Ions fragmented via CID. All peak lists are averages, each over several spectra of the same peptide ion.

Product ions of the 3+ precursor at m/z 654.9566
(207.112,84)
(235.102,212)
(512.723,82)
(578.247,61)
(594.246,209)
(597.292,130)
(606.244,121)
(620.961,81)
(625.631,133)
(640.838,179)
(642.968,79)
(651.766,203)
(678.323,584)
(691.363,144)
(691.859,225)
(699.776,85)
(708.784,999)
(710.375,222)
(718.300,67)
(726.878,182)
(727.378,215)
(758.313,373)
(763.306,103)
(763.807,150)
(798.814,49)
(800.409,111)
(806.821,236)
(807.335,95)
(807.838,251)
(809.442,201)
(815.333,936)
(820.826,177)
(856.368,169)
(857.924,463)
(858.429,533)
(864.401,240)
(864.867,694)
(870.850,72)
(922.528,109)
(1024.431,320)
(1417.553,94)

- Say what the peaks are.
  207.112 y4++; 235.102 b2; 512.723 y8++; 594.246 y9++; 651.766 y10++; 678.323 y6; 699.776 y11-H2O++; 708.784 y11++; 758.313 y12++; 806.821 y13-NH3++; 807.335 y13-NH3++ iso1; 815.333 y13++; 856.368 y14-NH3++; 864.401 y7; 864.867 y14++; 1024.431 y8

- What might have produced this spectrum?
  AYVNVNDYC(cam)WHQGISH (99%)